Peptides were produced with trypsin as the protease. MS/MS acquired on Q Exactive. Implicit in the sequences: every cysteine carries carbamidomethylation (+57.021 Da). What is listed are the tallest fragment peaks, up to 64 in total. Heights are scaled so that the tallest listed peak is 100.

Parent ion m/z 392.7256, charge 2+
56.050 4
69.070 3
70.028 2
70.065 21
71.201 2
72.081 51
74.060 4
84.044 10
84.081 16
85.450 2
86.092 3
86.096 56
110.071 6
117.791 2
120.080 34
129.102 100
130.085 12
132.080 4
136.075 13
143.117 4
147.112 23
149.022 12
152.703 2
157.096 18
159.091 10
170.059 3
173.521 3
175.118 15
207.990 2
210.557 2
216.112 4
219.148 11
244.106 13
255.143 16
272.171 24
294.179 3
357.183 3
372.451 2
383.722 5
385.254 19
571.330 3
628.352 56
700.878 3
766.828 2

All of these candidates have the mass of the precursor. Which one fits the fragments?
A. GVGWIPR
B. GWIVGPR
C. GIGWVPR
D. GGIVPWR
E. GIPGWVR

Best fit: A
The b and y ions that match come to 6 for A, 3 for B, 2 for C, 1 for D and 1 for E.

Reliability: confident
Fragment matches:
m/z 129.102: a2
m/z 628.352: y5
m/z 86.096: Imm-L/I
m/z 72.081: Imm-V
m/z 272.171: y2
m/z 70.065: Imm-P
m/z 385.254: y3
m/z 157.096: b2
m/z 255.143: y2-NH3
m/z 175.118: y1
m/z 244.106: internal-GW
m/z 159.091: Imm-W
m/z 383.722: precursor-H2O++
m/z 216.112: internal-GW-CO
m/z 571.330: y4